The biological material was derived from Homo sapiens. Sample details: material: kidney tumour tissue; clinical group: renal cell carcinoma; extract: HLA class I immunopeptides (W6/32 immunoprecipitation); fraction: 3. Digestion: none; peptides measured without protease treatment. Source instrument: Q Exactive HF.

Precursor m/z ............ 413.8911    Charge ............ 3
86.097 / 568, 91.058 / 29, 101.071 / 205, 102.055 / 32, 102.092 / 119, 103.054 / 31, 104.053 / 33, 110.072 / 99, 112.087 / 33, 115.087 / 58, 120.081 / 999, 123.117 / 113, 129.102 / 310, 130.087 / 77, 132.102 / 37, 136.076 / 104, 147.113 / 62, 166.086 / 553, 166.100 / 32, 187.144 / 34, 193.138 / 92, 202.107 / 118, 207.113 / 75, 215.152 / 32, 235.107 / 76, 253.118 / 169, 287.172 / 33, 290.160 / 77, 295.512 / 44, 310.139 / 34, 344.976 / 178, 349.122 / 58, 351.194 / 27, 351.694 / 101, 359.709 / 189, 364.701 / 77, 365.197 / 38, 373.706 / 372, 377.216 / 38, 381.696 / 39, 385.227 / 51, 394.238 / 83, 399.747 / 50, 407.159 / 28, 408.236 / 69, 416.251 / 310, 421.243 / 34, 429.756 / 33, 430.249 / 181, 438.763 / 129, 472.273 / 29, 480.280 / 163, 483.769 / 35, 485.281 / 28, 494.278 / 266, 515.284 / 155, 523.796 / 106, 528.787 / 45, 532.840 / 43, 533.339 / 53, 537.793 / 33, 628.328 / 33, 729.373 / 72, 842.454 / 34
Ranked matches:
1) RRFGQTIQSF (confidence 90%)
Mods: none | Chemical formula: C55H86N18O15 | Theoretical neutral mass: 1238.6520 Da | Mass error: -0.4 ppm | Matched intensity: 50% | Backbone bonds with an ion: 4 of 9 | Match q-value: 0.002 | Taxon: Homo sapiens | Neutral mass: 1238.651 Da
Annotation: immonium L/I at 86.097 | immonium Q at 101.071 | immonium R-NH3 at 112.087 | immonium F at 120.081 | y1 at 166.086 | y2-H2O at 235.107 | y2 at 253.118 | b6-H2O^2 at 364.701 | b6-NH3^2 at 365.197 | b6^2 at 373.706 | b7-H2O^2 at 421.243 | b7^2 at 430.249 | b8^2 at 494.278 | b9-H2O^2 at 528.787 | b9^2 at 537.793 | b5-NH3 at 628.328 | b6-NH3 at 729.373